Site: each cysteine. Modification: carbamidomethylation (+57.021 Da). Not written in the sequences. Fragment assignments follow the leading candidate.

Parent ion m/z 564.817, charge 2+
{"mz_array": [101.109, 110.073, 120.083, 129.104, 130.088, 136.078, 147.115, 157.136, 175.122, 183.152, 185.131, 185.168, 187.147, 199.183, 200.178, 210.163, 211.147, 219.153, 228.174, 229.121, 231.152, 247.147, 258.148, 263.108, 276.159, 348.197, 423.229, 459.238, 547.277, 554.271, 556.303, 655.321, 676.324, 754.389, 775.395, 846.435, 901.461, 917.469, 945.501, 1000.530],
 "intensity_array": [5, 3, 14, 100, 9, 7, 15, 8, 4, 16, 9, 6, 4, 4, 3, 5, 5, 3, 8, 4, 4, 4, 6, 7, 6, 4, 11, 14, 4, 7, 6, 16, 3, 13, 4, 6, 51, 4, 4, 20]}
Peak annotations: 147.115 [y1] | 276.159 [y2] | 423.229 [y3] | 554.271 [y4] | 655.321 [y5] | 754.389 [y6] | 901.461 [y7] | 1000.530 [y8] | 228.174 [b2] | 129.104 [y1-H2O] | 130.088 [y1-NH3] | 258.148 [y2-H2O] | 210.163 [b2-H2O] | 211.147 [b2-NH3] | 101.109 [a1] | 200.178 [a2] | 556.303 [p-NH3²⁺] | 219.153 [internal VF-CO] | 247.147 [internal VF] | 348.197 [internal FVT] | 120.083 [imm. F]
Candidate peptides: {"KVFVTMFEK": "99%"}
Modifications: none
Monoisotopic mass: 1127.6049 Da
Explained intensity: 74%
From protein: Valine--tRNA ligase (valS, A0AAW8RCY7)
Residues: 160-168
Neutral mass: 1127.619 Da
Order not shown by the fragments: none
Probable second peptide in the scan: ALVAVEGDIDK, charge 2, m/z 565.32; its peaks: 185.131 [b2] | 547.277 [y5] | 676.324 [y6] | 775.395 [y7] | 846.435 [y8] | 945.501 [y9]

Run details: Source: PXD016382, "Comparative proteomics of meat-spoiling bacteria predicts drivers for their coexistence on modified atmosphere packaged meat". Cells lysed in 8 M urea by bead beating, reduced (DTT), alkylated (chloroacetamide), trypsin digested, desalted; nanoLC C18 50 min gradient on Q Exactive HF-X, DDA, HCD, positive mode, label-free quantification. Experimental condition: material: bacterial cells; medium: meat simulation medium; time: exponential growth phase. enzyme=trypsin. Instrument: Q Exactive HF-X (fragmentation by HCD).